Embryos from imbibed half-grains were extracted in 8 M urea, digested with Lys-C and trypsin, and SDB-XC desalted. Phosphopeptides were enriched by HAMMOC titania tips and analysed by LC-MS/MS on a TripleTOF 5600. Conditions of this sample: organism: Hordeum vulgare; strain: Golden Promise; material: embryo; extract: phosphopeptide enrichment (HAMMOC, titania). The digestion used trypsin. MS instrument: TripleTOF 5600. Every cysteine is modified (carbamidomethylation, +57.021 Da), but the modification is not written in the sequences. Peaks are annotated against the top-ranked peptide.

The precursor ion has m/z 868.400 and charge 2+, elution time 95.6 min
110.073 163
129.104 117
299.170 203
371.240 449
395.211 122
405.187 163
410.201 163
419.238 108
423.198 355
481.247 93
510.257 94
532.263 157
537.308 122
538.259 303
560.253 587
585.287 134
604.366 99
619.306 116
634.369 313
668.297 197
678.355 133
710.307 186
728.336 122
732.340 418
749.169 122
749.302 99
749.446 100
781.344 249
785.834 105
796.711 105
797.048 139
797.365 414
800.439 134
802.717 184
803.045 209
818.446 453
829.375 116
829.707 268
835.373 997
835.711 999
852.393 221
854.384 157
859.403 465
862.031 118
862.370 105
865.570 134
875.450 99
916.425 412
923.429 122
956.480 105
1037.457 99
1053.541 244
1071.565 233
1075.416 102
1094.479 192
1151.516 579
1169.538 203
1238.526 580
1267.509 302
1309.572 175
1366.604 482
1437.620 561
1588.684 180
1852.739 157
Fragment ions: 835.373 [y8-NH3]; 1238.526 [y13]; 1151.516 [y12]; 1437.620 [y16]; 1366.604 [y15]; 859.403 [parent-H2O²⁺]; 538.259 [y4]; 781.344 [y7]; 852.393 [y8]; 299.170 [b3]; 1094.479 [y11]; 710.307 [y6]; 1309.572 [y14]; 410.201 [b5-NH3]; 923.429 [y9]; 1037.457 [y10]; 481.247 [b6-NH3]
Suggested sequence: QAVAGASGGNAAAGDSFER, probability 0.99
PTMs: none
Chemical formula: C70H110N24O28
Matched intensity: 36%
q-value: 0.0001
Observed mass: 1734.785 Da